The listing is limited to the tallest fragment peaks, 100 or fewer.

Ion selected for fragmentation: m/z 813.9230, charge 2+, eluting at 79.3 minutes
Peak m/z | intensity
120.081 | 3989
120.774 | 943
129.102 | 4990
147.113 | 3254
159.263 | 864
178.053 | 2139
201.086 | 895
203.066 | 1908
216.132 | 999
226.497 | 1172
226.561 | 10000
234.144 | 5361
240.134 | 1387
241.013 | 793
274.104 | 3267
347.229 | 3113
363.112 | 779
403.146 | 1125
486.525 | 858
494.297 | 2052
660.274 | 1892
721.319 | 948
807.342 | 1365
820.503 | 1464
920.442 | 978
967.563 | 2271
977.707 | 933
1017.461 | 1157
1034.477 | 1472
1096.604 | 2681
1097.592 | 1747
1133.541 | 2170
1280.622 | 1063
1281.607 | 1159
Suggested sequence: SDAEKEFLNVFISK
Probability: 99%
Competing matches: none
Modifications: none; Calculated monoisotopic mass: 1625.8301 Da; Mass error: +0.8 ppm; Intensity explained: 67%; Protein's organism: Fervidobacterium changbaicum; Observed mass: 1625.831 Da; Residues the ladder does not order: S1-D2
Ion assignments: 147.113 y1, 234.144 y2, 347.229 y3, 494.297 y4, 820.503 y7, 967.563 y8, 1096.604 y9, 203.066 b2, 274.104 b3, 403.146 b4, 660.274 b6, 807.342 b7, 920.442 b8, 1034.477 b9, 1133.541 b10, 1280.622 b11, 129.102 y1-H2O, 216.132 y2-H2O, 1017.461 b9-NH3, 201.086 int AE, 120.081 F immonium

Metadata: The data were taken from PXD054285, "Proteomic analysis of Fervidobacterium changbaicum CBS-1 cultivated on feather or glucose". Sample from Fervidobacterium changbaicum. Bead-beating protein extraction, short SDS-PAGE migration, single band excision, cysteine alkylation, trypsin digestion; Exploris 480 data-dependent acquisition, label-free spectral counting. Sample details: strain: CBS-1; genome: CP026721. Digestion: trypsin. The instrument in this experiment was Orbitrap Exploris 480.